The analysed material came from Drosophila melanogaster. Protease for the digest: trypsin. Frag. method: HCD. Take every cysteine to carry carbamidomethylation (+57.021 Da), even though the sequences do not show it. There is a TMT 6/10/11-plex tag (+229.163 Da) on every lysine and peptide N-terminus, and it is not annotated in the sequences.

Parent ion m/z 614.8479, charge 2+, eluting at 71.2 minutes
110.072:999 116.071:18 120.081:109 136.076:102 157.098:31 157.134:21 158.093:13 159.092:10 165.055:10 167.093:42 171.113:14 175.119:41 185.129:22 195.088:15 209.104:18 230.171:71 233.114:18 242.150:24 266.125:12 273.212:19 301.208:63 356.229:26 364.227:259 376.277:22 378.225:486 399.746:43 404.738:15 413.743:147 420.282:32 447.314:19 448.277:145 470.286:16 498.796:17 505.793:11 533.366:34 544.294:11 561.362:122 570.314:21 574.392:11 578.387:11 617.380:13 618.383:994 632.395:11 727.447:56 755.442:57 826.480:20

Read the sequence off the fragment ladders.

The uncharged mass of the precursor at m/z 614.8479 (2+) is 1227.681 Da.

b series read N-terminus first; origin at a proton (1.007):
b1 301.208: +300.201 = A with the terminal +229.16
b2 448.277: +147.069 = F
b3 561.362: +113.085 = L/I
b4 618.383: +57.021 = G
b5 755.442: +137.059 = H
b6 826.480: +71.038 = A
Delta mass, final b ion to full peptide (MH+ minus water): 384.20 = a gap of unknown composition

Partial sequence: AFLGHA(384.20 Da). Any L could be I.

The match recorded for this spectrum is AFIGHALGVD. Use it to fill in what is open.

384.20 Da is LGVD, whose residues add up to 384.201.
Whole peptide: calculated 1227.681 Da, measured 1227.681.

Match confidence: 0.99
Annotation:
110.072 → imm. H
120.081 → imm. F
157.098 → GV internal
157.134 → AL-CO internal
167.093 → GH-CO internal
171.113 → IG internal
185.129 → AL internal
195.088 → GH internal
209.104 → HA internal
230.171 → tag ion
233.114 → y(2)
242.150 → ALG internal
266.125 → GHA internal
273.212 → a(1)
301.208 → b(1)
378.225 → b(5)++
404.738 → b(6)-H2O++
413.743 → b(6)++
420.282 → a(2)
448.277 → b(2)
470.286 → b(7)++
498.796 → b(8)++
533.366 → a(3)
561.362 → b(3)
618.383 → b(4)
727.447 → a(5)
755.442 → b(5)
826.480 → b(6)